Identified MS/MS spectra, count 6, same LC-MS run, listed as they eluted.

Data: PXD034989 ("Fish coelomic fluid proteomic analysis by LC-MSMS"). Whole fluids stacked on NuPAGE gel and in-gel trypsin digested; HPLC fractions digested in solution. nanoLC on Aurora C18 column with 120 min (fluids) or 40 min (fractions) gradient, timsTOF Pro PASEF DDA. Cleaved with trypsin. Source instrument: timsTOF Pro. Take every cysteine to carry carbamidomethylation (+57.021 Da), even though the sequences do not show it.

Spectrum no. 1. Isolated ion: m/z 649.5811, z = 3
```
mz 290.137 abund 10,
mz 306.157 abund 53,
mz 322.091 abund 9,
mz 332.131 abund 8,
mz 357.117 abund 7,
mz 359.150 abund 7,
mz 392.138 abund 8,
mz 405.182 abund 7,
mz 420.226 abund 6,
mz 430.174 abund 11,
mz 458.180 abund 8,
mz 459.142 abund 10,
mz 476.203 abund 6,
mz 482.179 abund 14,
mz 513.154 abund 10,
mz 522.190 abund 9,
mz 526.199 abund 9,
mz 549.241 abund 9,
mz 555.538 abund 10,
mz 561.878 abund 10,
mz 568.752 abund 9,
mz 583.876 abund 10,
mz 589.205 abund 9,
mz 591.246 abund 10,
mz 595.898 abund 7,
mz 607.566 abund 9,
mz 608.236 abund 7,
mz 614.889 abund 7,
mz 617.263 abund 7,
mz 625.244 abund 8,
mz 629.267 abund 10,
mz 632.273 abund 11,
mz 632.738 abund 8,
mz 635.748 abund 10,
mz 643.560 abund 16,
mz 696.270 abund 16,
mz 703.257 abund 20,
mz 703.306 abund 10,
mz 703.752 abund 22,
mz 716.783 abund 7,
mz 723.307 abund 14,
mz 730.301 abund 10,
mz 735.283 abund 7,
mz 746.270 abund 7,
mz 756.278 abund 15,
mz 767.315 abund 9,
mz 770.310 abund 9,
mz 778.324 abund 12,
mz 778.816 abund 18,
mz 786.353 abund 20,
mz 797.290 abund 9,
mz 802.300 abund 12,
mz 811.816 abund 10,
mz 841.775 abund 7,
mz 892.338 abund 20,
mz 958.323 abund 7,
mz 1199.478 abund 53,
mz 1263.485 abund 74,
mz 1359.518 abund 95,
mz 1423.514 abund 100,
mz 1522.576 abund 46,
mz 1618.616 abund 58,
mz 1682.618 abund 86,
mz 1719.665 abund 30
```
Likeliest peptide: YTCVCPDHM[Oxidation]AM[Oxidation]GADMR
P(correct): 99%
Could also be: n/a
Theoretical neutral mass: 1945.7249 Da | Error: -1.8 ppm | Order not fixed by the main ion series: P6-D7, H8-M9, G12-D14, M15-R16
What each peak is:
306.157,y2
549.241,y5
696.270,y6
767.315,y7
526.199,y9++
1263.485,y11
1423.514,y12
1522.576,y13
1682.618,y14
892.338,y15++
1359.518,y12-CH4SO
703.257,y12-H2O++
703.752,y12-NH3++
1618.616,y14-CH4SO
1719.665,y15-CH4SO

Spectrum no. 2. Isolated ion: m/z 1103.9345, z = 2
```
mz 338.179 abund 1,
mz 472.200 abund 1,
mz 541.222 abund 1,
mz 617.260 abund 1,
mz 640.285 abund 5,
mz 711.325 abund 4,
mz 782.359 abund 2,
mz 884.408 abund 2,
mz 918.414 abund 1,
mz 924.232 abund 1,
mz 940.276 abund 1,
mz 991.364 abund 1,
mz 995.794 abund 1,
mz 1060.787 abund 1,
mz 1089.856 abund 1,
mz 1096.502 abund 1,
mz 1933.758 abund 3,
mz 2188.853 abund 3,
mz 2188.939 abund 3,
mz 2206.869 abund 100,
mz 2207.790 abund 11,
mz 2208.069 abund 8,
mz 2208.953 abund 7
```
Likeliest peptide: LCVDEQCQCMTAACAAYR
P(correct): 90%
Could also be: n/a
Theoretical neutral mass: 2205.8734 Da | Error: -8.6 ppm | Order not fixed by the main ion series: L1-C2, V3-E5, Q6-T11, C14-A16, Y17-R18
What each peak is:
338.179,y2
640.285,y5
711.325,y6
782.359,y7
1933.758,y16
617.260,b5
2206.869,prec

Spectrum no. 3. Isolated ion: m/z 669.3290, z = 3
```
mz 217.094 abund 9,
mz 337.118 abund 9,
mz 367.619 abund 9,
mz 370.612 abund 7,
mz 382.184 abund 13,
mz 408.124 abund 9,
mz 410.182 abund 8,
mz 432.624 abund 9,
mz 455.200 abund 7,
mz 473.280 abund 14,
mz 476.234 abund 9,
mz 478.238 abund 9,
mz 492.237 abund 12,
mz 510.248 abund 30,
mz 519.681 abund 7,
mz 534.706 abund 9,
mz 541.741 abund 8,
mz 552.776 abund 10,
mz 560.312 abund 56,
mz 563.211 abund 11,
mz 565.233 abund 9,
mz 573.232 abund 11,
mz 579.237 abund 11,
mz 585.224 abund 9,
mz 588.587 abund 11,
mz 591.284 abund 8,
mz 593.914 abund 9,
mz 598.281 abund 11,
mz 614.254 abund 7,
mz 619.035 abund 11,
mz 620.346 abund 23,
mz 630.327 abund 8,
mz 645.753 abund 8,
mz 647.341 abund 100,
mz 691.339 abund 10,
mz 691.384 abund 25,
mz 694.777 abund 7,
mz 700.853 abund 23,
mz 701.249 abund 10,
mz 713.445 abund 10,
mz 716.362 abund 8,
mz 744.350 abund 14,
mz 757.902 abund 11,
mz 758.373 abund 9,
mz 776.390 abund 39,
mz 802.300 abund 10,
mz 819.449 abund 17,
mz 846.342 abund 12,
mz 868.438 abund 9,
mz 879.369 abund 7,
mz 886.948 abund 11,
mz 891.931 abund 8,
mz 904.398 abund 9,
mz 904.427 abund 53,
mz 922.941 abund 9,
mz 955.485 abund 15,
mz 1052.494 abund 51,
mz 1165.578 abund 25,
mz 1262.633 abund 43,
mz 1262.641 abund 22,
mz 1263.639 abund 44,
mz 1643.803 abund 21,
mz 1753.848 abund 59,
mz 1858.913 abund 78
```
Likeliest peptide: FSQMLHPIFEESSNIAR
P(correct): 99%
Could also be: n/a
Theoretical neutral mass: 2004.9727 Da | Error: -3.8 ppm | Order not fixed by the main ion series: S2-Q3, M4-H6, F9-E10, N14-R17
What each peak is:
473.280,y4
560.312,y5
647.341,y6
776.390,y7
1052.494,y9
1165.578,y10
1262.641,y11
1643.803,y14
1858.913,y16
744.350,b6
630.327,y6-NH3
758.373,y7-H2O
691.339,y12-H2O++
1753.848,y15-H2O
217.094,b2-H2O
510.248,internal QMLH

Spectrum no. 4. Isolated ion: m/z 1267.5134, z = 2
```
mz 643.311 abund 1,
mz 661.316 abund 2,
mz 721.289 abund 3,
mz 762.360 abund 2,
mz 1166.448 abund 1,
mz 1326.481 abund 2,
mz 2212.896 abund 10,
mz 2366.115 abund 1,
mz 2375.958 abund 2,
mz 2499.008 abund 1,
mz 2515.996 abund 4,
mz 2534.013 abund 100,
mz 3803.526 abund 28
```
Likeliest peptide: ASYPELTSDMLCAGDMAGGNDACK
P(correct): 90%
Could also be: n/a
Theoretical neutral mass: 2533.0229 Da | Error: -4.2 ppm | Order not fixed by the main ion series: A1-S2, P4-L6, S8-L11, A13-A17, G18-K24
What each peak is:
721.289,y7
1166.448,y12
1326.481,y13
2212.896,y21
2375.958,y22
661.316,b6
762.360,b7
643.311,b6-H2O
2534.013,prec

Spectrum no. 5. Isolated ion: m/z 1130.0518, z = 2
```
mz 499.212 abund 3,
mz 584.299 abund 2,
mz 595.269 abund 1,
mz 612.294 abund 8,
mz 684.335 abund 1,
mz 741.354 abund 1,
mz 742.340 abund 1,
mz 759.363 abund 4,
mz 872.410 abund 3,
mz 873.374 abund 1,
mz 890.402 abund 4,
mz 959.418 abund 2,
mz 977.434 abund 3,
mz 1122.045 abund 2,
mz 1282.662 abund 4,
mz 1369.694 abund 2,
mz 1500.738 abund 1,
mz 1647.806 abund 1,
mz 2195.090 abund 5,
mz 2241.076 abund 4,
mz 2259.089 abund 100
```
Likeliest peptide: TPDANIFMSPISISTAFAM[Oxidation]TK
P(correct): 85%
Could also be: n/a
Theoretical neutral mass: 2258.0963 Da | Error: -3.2 ppm | Order not fixed by the main ion series: T1-N5, P10-I13, S14-T15, A16-K21
What each peak is:
684.335,y6
872.410,y8
1282.662,y12
1369.694,y13
1500.738,y14
1647.806,y15
499.212,b5
612.294,b6
759.363,b7
890.402,b8
977.434,b9
584.299,y11-H2O++
595.269,b6-NH3
741.354,b7-H2O
742.340,b7-NH3
873.374,b8-NH3
959.418,b9-H2O
2259.089,prec

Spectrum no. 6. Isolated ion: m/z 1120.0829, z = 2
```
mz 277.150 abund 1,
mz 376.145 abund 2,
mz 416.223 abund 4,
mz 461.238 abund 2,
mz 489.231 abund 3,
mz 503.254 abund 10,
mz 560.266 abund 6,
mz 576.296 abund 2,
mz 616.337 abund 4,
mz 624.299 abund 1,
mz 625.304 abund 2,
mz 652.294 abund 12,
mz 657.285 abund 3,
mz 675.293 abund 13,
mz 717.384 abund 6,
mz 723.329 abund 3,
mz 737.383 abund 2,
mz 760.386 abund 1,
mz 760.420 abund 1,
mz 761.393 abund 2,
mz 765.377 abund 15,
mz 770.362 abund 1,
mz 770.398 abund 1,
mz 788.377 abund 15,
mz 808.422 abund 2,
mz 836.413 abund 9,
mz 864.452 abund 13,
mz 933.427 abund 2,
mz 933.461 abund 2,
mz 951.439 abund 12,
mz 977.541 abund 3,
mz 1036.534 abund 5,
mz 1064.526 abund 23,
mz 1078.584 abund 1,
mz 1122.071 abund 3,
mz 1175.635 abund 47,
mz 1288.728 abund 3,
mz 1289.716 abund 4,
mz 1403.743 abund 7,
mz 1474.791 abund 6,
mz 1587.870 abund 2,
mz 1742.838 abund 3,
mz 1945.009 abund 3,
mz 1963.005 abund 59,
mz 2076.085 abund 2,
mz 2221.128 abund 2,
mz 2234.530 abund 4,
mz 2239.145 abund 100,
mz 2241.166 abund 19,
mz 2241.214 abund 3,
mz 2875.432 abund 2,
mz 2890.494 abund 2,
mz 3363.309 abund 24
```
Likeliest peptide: YLPDYLADIPTIFTLSPSGR
P(correct): 99%
Could also be: n/a
Theoretical neutral mass: 2238.1572 Da | Error: -2.7 ppm | Order not fixed by the main ion series: P3-D4, P17-R20
What each peak is:
416.223,y4
503.254,y5
616.337,y6
717.384,y7
864.452,y8
977.541,y9
1078.584,y10
1175.635,y11
1288.728,y12
1403.743,y13
1474.791,y14
1587.870,y15
1963.005,y18
2076.085,y19
277.150,b2
489.231,b4
652.294,b5
765.377,b6
836.413,b7
951.439,b8
1064.526,b9
1945.009,y18-H2O
933.427,b8-H2O
461.238,a4
624.299,a5
737.383,a6
808.422,a7
1036.534,a9
2239.145,prec
376.145,internal PDY
560.266,internal PDYLA
675.293,internal PDYLAD